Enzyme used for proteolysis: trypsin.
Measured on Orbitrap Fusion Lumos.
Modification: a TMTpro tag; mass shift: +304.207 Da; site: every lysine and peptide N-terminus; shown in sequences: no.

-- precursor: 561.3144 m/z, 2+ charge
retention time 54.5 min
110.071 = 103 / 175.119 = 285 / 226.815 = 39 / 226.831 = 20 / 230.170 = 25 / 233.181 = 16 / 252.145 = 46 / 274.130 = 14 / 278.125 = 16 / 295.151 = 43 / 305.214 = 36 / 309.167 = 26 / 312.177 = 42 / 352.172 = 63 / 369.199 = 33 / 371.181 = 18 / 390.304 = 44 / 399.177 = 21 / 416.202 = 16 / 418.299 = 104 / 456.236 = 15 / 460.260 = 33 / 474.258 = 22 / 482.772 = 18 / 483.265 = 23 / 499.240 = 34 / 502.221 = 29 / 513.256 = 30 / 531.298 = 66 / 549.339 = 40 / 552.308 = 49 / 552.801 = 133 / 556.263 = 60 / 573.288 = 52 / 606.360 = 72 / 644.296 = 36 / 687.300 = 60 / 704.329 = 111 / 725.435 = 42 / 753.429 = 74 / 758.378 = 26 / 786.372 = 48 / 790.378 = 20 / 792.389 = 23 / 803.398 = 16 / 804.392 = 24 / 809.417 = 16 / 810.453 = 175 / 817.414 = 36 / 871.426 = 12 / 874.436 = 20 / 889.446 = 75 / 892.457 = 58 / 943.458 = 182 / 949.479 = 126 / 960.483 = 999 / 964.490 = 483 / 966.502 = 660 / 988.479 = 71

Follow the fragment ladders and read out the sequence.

The precursor's neutral mass is 1120.614 Da, given m/z 561.3144 and charge 2+.

y series, C-terminal end first, starting from the mass of water plus a proton (19.018):
y1 175.119: +156.101 = R
y2 312.177: +137.058 = H
y3 369.199: +57.022 = G
y5 573.288: +204.089 = a gap, perhaps F + G
y6 704.329: +131.041 = M
Subtract the last y ion from the whole peptide (MH+): 417.29 = L/I with the terminal +304.21

The b series goes from the N-terminus, and its starting value is a proton (1.007):
b1 418.299: +417.292 = L/I with the terminal +304.21
b2 549.339: +131.040 = M
b3 606.360: +57.021 = G
b4 753.429: +147.069 = F
b5 810.453: +57.024 = G
Step from the final b ion to the whole peptide (MH+ - H2O): 293.16 = a gap, perhaps H + R

The matched peptide reads LMGFGHR and has a calculated mass of 1120.614 Da. The mass differences alone cannot distinguish L from I.

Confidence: firm
Peaks accounted for:
| m/z | ion |
|---|---|
| 175.119 | y1 |
| 312.177 | y2 |
| 369.199 | y3 |
| 573.288 | y5 |
| 704.329 | y6 |
| 418.299 | b1 |
| 549.339 | b2 |
| 606.360 | b3 |
| 753.429 | b4 |
| 810.453 | b5 |
| 474.258 | b6(2+) |
| 295.151 | y2-NH3 |
| 352.172 | y3-NH3 |
| 499.240 | y4-NH3 |
| 556.263 | y5-NH3 |
| 687.300 | y6-NH3 |
| 390.304 | a1 |
| 725.435 | a4 |
| 552.308 | precursor-H2O(2+) |
| 552.801 | precursor-NH3(2+) |
| 399.177 | int GFGH |
| 110.071 | imm(H) |
| 305.214 | cleaved tag |